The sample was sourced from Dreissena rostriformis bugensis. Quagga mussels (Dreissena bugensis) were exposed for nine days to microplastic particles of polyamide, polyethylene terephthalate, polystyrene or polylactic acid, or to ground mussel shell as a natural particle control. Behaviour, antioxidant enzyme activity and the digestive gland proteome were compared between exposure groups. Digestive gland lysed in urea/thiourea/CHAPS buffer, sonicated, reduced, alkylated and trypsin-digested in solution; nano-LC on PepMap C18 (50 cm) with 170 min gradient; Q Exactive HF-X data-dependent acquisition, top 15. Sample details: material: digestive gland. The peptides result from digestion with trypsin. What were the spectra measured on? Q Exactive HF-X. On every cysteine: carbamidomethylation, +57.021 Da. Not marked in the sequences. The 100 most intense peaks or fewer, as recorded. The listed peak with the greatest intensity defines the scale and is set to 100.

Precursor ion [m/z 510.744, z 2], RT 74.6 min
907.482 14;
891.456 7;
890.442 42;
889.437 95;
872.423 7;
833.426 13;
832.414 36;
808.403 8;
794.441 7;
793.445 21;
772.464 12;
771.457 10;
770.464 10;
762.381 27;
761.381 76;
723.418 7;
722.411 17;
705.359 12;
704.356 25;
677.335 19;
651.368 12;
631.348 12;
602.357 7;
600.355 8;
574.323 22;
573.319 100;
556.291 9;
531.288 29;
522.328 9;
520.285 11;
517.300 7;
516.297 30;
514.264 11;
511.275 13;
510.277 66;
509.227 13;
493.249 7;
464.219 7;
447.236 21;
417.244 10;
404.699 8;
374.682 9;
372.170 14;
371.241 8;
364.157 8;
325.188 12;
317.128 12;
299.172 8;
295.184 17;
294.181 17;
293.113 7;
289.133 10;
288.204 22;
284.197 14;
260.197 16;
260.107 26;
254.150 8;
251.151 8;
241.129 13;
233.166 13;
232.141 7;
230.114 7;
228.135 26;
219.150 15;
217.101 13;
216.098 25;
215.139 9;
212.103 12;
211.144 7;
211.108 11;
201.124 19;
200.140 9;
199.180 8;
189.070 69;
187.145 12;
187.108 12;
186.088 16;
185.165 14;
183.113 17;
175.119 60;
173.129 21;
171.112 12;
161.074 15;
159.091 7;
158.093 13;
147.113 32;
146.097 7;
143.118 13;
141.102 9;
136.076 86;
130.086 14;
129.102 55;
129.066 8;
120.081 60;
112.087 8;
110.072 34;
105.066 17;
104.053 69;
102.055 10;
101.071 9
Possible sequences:
1. MGAGMGPLMR | 99%
Modifications: none | Bond coverage: 7 of 9 | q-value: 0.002 | Protein: Uncharacterized protein (DPMN_133483, A0A9D4G087) | Residues: 177-186 | Neutral mass: 1019.473 Da | Cleavage: one end was not made by the enzyme
Assignments: 573.319 y5+ | 889.437 y9+ | 761.381 y7+ | 189.070 b2+ | 104.053 immonium M | 175.119 y1+ | 890.442 y9+ 13C | 832.414 y8+ | 516.297 y4+ | 762.381 y7+ 13C | 260.107 b3+ | 704.356 y6+ | 574.323 y5+ 13C | 186.088 int. GAG | 161.074 a2+ | 158.093 y1-NH3+ | 705.359 y6+ 13C | 317.128 b4+ | 289.133 y2-NH3+ | 556.291 y5-NH3+ | 112.087 immonium R-NH3 | 517.300 y4+ 13C